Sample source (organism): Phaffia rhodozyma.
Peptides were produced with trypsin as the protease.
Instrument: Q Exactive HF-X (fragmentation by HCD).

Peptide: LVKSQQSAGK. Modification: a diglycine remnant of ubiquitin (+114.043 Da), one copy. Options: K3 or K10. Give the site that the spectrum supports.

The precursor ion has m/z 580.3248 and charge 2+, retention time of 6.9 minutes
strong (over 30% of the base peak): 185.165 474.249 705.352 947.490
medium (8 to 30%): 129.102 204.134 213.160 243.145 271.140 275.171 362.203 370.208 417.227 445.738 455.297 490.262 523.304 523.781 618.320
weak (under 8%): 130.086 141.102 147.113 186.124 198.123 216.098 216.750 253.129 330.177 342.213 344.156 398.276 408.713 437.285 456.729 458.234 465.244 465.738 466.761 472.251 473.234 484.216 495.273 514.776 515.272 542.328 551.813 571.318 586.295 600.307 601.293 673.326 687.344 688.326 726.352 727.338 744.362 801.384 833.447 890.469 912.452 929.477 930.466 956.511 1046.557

With the modification at K3, the peptide reads LVK[GG]SQQSAGK. Localization to K3 is in line with y2 at 204.134, b3 at 455.297 and y7 at 705.352; localization to K10 is not.

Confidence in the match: 99%
Interpreted peaks:
147.113	y1
204.134	y2
275.171	y3
362.203	y4
490.262	y5
618.320	y6
705.352	y7
947.490	y8
474.249	y8^2
1046.557	y9
523.781	y9^2
213.160	b2
455.297	b3
542.328	b4
956.511	b8
129.102	y1-H2O
130.086	y1-NH3
186.124	y2-H2O
472.251	y5-H2O
473.234	y5-NH3
600.307	y6-H2O
601.293	y6-NH3
687.344	y7-H2O
688.326	y7-NH3
929.477	y8-H2O
930.466	y8-NH3
465.244	y8-H2O^2
465.738	y8-NH3^2
514.776	y9-H2O^2
515.272	y9-NH3^2
437.285	b3-H2O
185.165	a2
571.318	precursor-H2O^2
216.098	internal SQ
330.177	internal K[GG]S
342.213	internal VK[GG]
344.156	internal SQQ
458.234	internal K[GG]SQ
586.295	internal K[GG]SQQ